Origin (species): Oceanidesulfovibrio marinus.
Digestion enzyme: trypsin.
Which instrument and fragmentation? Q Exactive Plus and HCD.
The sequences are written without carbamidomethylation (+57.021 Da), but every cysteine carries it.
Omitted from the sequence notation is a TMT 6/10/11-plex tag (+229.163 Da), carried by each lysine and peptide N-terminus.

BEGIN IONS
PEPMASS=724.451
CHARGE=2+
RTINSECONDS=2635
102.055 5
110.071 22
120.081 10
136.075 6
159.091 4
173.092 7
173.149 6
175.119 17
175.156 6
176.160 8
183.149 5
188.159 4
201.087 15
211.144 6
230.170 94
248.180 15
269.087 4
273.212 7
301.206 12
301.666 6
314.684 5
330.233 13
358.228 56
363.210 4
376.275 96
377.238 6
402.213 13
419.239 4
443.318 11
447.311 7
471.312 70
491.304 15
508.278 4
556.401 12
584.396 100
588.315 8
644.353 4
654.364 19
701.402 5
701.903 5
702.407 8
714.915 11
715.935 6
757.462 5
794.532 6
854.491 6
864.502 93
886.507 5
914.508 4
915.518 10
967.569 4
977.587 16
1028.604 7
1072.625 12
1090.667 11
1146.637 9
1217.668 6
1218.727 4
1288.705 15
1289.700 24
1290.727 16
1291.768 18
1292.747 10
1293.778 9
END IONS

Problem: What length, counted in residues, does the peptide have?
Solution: 8 residues.

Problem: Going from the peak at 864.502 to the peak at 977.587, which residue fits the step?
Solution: The gap comes to 113.085. The residue that fits is leucine or isoleucine (L/I), residue mass 113.084.

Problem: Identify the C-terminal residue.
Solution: Lysine, written K.

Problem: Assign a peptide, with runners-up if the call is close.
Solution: QLLPIYDK
Conf.: high

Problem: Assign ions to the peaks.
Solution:
* 376.275 = y1
* 491.304 = y2
* 654.364 = y3
* 864.502 = y5
* 977.587 = y6
* 1090.667 = y7
* 358.228 = b1
* 471.312 = b2
* 584.396 = b3
* 794.532 = b5
* 1072.625 = b7
* 330.233 = a1
* 443.318 = a2
* 556.401 = a3
* 715.935 = precursor-17^2+
* 183.149 = int. LP-28
* 211.144 = int. LP
* 136.075 = immonium Y
* 230.170 = whole tag